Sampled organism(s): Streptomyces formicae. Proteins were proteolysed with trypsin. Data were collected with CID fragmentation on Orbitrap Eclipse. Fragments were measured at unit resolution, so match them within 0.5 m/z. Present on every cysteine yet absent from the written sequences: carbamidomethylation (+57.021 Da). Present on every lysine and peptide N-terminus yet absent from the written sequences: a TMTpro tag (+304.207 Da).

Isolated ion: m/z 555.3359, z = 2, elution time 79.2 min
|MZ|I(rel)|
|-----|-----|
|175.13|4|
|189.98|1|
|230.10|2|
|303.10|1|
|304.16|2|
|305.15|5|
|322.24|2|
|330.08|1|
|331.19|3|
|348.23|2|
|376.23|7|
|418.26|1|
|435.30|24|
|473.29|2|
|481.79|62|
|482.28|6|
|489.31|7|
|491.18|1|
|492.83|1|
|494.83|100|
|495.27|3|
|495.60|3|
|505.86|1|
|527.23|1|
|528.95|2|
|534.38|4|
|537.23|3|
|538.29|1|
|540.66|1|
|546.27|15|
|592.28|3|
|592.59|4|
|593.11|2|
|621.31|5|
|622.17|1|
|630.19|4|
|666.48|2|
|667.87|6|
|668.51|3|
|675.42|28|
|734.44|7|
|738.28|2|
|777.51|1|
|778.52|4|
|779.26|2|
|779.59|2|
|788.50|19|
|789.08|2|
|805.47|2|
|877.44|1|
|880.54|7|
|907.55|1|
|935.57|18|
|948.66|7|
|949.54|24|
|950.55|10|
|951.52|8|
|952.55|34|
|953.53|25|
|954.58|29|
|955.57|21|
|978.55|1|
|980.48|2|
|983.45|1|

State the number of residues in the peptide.
Peptide length = 7 residues.

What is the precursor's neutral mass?
1108.657 Da, where the mass equals 2 times (m/z − 1.00728).

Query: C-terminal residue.
Arginine, symbol R.

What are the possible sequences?
AIGELFR (99%)

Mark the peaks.
y1 (175.13), y2-H2O (304.16), y2-NH3 (305.15), y2 (322.24), b1 (376.23), y3 (435.30), b2 (489.31), y5 (621.31), y5 M+1 (622.17), b4 (675.42), y6 (734.44), b5 (788.50), b6 (935.57)

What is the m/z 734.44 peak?
m/z 734.44 corresponds to y6, i.e. the last 6 residues (IGELFR), charge 1+.